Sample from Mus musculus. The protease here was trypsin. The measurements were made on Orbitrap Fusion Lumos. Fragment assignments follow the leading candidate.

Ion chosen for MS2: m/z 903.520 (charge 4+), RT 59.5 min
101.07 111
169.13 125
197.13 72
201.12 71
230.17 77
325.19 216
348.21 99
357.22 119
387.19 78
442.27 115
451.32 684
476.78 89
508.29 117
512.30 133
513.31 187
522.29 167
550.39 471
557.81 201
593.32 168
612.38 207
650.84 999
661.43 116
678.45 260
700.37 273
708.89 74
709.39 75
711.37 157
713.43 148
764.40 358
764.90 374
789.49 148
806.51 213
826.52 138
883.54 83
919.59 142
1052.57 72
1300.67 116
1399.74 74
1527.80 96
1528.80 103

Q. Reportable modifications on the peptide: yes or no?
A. Yes. Present: a TMTpro tag on the N-terminus, carbamidomethylation on C7 and a TMTpro tag on K28.

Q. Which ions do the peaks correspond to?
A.
mz,ion
451.32,y1
550.39,y2
678.45,y3
806.51,y4
919.59,y5
513.31,b2
612.38,b3
713.43,b4
357.22,b4^2+
826.52,b5
883.54,b6
442.27,b6^2+
522.29,b7^2+
557.81,b8^2+
593.32,b9^2+
1300.67,b10
650.84,b10^2+
1399.74,b11
700.37,b11^2+
1527.80,b12
764.40,b12^2+
661.43,y3-NH3
789.49,y4-NH3
348.21,b4-H2O^2+
169.13,int(PV-CO)
197.13,int(PV)
201.12,int(VT)
325.19,int(VQP)
387.19,int(TGLD)
101.07,imm Q
764.90,b12^2+ 13C
1528.80,b12 13C

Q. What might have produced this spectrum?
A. [+304.2071]-AHVTLGC[+57.0215]AADVQPVQTGLDLLDILQQVK[+304.2071] (highly likely, 90%)

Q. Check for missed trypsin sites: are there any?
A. It has none.

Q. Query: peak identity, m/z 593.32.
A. m/z 593.32 represents b9^2+, namely the first 9 residues (AHVTLGCAA), charge 2+.

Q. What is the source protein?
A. 2',3'-cyclic-nucleotide 3'-phosphodiesterase (Cnp, P16330), residues 328 to 355.

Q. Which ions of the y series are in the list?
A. y1, y2, y3, y4 and y5.